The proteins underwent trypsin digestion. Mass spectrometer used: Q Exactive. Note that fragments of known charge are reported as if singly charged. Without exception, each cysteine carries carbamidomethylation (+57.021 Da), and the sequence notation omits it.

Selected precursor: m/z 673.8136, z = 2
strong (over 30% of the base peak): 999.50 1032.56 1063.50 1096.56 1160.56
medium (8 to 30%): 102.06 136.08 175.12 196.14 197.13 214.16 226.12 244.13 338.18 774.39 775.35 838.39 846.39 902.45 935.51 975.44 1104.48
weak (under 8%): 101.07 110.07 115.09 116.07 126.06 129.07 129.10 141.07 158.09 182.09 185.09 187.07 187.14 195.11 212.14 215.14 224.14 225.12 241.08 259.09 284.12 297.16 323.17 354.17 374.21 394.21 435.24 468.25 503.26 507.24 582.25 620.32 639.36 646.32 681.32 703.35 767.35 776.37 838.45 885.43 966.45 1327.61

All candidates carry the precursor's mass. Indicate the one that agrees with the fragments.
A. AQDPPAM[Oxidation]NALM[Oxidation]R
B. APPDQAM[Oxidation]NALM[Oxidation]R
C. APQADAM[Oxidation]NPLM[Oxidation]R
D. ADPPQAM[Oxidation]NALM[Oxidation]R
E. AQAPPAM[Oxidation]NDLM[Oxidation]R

D = ADPPQAM[Oxidation]NALM[Oxidation]R. b and y ions matched: 5 for A, 6 for B, 3 for C, 10 for D and 2 for E.

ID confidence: 0.99
Ions assigned: 101.07 = immonium Q, 158.09 = y1-NH3, 175.12 = y1, 187.07 = b2, 284.12 = b3, 297.16 = PQA internal, 323.17 = PPQ internal, 394.21 = PPQA internal, 435.24 = y3, 620.32 = y5, 703.35 = y6-CH4SO, 767.35 = y6, 774.39 = y7-CH4SO, 838.39 = y7, 902.45 = y8-CH4SO, 966.45 = y8, 999.50 = y9-CH4SO, 1063.50 = y9, 1096.56 = y10-CH4SO, 1160.56 = y10